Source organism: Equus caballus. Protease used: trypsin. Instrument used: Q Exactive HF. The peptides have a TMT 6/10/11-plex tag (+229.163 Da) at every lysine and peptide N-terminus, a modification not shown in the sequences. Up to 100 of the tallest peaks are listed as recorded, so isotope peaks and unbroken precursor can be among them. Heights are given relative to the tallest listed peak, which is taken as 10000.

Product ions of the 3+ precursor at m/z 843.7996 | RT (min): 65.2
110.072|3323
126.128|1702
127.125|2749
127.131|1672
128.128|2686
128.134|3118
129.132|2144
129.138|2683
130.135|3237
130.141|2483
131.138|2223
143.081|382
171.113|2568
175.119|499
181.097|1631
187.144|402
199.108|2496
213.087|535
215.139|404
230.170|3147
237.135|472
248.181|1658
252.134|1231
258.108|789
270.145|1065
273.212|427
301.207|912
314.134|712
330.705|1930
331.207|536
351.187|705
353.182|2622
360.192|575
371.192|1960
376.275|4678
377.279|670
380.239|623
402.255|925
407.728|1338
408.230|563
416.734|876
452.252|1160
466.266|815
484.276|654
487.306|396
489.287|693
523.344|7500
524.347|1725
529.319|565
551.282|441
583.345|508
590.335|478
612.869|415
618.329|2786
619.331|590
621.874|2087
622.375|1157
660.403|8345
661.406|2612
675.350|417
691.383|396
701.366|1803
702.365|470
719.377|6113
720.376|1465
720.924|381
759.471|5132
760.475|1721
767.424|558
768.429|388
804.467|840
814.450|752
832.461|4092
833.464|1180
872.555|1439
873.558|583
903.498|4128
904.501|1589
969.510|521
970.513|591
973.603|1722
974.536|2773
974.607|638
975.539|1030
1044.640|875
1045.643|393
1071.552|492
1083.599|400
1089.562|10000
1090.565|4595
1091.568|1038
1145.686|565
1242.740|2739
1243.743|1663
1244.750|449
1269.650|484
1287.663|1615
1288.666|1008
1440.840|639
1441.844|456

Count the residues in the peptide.
Its length is 20 residues.

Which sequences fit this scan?
ATSETLAADPTPTATIVHFK - 0.99

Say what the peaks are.
110.072 (imm. H); 126.128 (tag reporter); 127.125 (tag reporter); 127.131 (tag reporter); 128.128 (tag reporter); 128.134 (tag reporter); 129.132 (tag reporter); 129.138 (tag reporter); 130.135 (tag reporter); 130.141 (tag reporter); 131.138 (tag reporter); 143.081 (int(AA)); 171.113 (int(PT-CO)); 181.097 (int(PT-H2O)); 187.144 (int(TL-CO)); 199.108 (int(PT)); 213.087 (int(DP)); 215.139 (int(TL)); 230.170 (cleaved tag); 237.135 (int(VH)); 252.134 (int(PTA-H2O)); 258.108 (int(AAD)); 270.145 (int(PTA)); 273.212 (a1); 301.207 (b1); 314.134 (int(DPT)); 330.705 (y3²⁺); 331.207 (y3²⁺ M+1); 371.192 (int(LAAD)); 376.275 (y1); 377.279 (y1 M+1); 380.239 (y4²⁺); 402.255 (b2); 484.276 (int(PTATI)); 487.306 (y6²⁺); 489.287 (b3); 523.344 (y2); 524.347 (y2 M+1); 583.345 (int(PTATIV)); 590.335 (a4); 612.869 (y9-H2O²⁺); 618.329 (b4); 619.331 (b4 M+1); 621.874 (y9²⁺); 622.375 (y9²⁺ M+1); 660.403 (y3); 661.406 (y3 M+1); 691.383 (a5); 701.366 (b5-H2O); 702.365 (b5-H2O M+1); 719.377 (b5); 720.376 (b5 M+1); 720.924 (y11²⁺); 759.471 (y4); 760.475 (y4 M+1); 804.467 (a6); 814.450 (b6-H2O); 832.461 (b6); 833.464 (b6 M+1); 872.555 (y5); 873.558 (y5 M+1); 903.498 (b7); 904.501 (b7 M+1); 973.603 (y6); 974.536 (b8); 974.607 (y6 M+1); 975.539 (b8 M+1); 1044.640 (y7); 1045.643 (y7 M+1); 1071.552 (b9-H2O); 1089.562 (b9); 1090.565 (b9 M+1); 1091.568 (b9 M+2); 1145.686 (y8); 1242.740 (y9); 1243.743 (y9 M+1); 1244.750 (y9 M+2); 1269.650 (b11-H2O); 1287.663 (b11); 1288.666 (b11 M+1); 1440.840 (y11); 1441.844 (y11 M+1)

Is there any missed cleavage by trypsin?
None were missed.

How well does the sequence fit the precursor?
Error -4.8 ppm vs. calculated m/z 843.8037.